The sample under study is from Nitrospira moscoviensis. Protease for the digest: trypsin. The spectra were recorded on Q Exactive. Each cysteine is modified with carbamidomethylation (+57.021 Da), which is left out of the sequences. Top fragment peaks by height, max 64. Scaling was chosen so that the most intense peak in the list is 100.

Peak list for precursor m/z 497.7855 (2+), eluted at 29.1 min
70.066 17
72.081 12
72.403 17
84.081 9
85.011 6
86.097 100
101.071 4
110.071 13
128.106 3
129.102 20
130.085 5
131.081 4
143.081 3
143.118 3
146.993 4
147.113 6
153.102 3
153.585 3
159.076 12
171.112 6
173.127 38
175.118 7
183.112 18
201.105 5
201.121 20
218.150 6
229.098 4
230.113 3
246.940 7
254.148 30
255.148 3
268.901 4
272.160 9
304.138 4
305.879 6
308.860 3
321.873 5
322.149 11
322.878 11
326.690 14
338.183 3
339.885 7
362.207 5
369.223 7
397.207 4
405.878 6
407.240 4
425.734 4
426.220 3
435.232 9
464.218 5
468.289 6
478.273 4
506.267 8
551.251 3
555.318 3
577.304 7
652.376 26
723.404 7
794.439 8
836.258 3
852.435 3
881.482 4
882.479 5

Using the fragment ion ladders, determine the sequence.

The 2+ precursor at m/z 497.7855 corresponds to a neutral mass of 993.556 Da.

y ions, from the C-terminus, starting at water plus a proton (19.018):
y1 147.113: +128.095 = K
y2 218.150: +71.037 = A
y4 468.289: +250.139 = a mass that would fit H + L/I
y5 555.318: +87.029 = S
y6 652.376: +97.058 = P
y7 723.404: +71.028 = A
y8 794.439: +71.035 = A
y9 881.482: +87.043 = S
Step from the last y ion to MH+: 113.08 = L/I

b ladder, starting at 1.007 for a proton, read from the N-terminus:
b2 201.121: +200.114 = a mass that would fit L/I + S, or T + V
b3 272.160: +71.039 = A

Sequence with mass gaps: LSAAPS{250.139}AK. I and L are not distinguished.

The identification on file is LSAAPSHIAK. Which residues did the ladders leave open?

The gap of 250.139 is HI, calculated 250.143.
Peptide mass: 993.561 Da (calculated).

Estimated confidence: 99%
Labelled peaks: 147.11 (y_1), 218.15 (y_2), 468.29 (y_4), 555.32 (y_5), 652.38 (y_6), 326.69 (y_6^2), 723.40 (y_7), 362.21 (y_7^2), 794.44 (y_8), 881.48 (y_9), 201.12 (b_2), 272.16 (b_3), 129.10 (y_1-H2O), 130.09 (y_1-NH3), 183.11 (b_2-H2O), 254.15 (b_3-H2O), 173.13 (a_2), 131.08 (internal-SA-CO), 143.08 (internal-AA), 159.08 (internal-SA), 230.11 (internal-SAA), 304.14 (internal-PSH-H2O), 322.15 (internal-PSH), 435.23 (internal-PSHI), 506.27 (internal-PSHIA), 70.07 (imm P), 84.08 (imm K-NH3), 86.10 (imm L/I), 110.07 (imm H), 882.48 (y_9 iso1)